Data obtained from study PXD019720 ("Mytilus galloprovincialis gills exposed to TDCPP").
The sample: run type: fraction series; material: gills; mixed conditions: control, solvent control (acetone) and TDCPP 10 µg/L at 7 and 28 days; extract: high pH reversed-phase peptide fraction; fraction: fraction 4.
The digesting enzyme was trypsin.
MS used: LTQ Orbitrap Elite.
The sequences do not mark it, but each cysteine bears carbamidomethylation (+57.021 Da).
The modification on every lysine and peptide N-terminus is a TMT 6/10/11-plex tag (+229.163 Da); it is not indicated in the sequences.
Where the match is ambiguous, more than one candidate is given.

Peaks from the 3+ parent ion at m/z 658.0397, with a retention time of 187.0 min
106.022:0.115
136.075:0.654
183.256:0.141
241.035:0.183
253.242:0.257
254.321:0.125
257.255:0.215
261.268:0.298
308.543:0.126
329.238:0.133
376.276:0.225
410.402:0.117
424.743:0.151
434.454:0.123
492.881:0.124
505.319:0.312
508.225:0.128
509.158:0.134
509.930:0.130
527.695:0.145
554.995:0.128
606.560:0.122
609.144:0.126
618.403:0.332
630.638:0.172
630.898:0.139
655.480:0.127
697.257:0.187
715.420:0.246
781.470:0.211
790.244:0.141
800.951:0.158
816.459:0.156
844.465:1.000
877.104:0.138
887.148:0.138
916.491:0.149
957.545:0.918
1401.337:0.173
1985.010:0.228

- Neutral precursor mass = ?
  1971.097 Da; that is (m/z − 1.00728) times 3.

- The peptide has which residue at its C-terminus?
  Lysine (K).

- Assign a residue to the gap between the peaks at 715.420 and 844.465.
  The observed gap, 129.045, agrees with the residue mass of glutamate (E), 129.043.

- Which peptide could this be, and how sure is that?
  VLGTDELYAYIEK - confident

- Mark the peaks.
  immonium Y (136.075); b1 (329.238); y1 (376.276); y2 (505.319); y3 (618.403); b5 (715.420); y4 (781.470); b6 (844.465); b7 (957.545)

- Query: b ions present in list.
  b1, b5, b6 and b7.

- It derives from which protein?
  non-specific serine/threonine protein kinase (MGAL_10B043478, A0A8B6G6Y8), residues 246 to 258 (shared; other genes: 1).

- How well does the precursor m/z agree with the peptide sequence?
  Calc. m/z 658.0396, error +0.1 ppm.

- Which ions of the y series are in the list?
  y1, y2, y3 and y4.